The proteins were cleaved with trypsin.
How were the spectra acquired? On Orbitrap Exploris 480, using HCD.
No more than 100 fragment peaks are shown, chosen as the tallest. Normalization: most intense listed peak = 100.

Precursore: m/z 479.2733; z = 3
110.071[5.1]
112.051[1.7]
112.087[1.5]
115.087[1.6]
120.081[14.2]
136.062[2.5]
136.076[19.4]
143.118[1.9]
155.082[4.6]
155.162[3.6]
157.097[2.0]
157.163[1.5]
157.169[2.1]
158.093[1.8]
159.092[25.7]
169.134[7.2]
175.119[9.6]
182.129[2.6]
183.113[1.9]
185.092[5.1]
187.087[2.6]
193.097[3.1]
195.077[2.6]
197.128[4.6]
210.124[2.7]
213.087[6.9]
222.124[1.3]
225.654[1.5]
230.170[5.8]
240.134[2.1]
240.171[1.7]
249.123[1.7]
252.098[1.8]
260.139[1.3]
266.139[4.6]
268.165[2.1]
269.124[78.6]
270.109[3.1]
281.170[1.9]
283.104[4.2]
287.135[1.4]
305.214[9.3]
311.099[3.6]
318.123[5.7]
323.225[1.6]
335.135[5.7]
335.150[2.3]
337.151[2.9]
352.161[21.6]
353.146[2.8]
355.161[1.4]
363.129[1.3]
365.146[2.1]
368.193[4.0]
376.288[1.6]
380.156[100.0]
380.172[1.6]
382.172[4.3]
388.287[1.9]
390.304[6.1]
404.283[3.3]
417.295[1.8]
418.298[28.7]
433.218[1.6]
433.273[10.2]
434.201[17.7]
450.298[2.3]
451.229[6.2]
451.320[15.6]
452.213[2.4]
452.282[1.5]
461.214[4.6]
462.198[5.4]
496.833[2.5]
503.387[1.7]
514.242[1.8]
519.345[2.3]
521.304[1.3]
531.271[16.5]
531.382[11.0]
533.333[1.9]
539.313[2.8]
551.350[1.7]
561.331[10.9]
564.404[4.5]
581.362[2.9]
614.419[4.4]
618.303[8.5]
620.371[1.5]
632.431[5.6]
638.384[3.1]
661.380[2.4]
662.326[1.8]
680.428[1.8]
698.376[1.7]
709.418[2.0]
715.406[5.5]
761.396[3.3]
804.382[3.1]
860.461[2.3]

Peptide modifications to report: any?
Yes, the following: a TMTpro tag on the N-terminus and carbamidomethylation on C8.

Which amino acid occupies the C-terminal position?
Arginine, R.

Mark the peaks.
112.087	Imm-R-NH3
158.093	y1-NH3+
159.092	Imm-W
175.119	y1+
266.139	y4++
305.214	intact tag
318.123	y2-NH3+
335.150	y2+
390.304	a1+
418.298	b1+
503.387	a2+
514.242	y4-NH3+
531.271	y4+
531.382	b2+
614.419	b3-H2O+
618.303	y5+
632.431	b3+
804.382	y6+

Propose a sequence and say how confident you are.
[TMTpro]-LITWSPVC[Carbamidomethyl]R
How sure: 0.99
Other contenders: none

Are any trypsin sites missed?
It has none.

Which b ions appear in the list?
b1, b2 and b3.

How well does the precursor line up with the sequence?
We calculate m/z 479.2732, so the error is +0.2 ppm.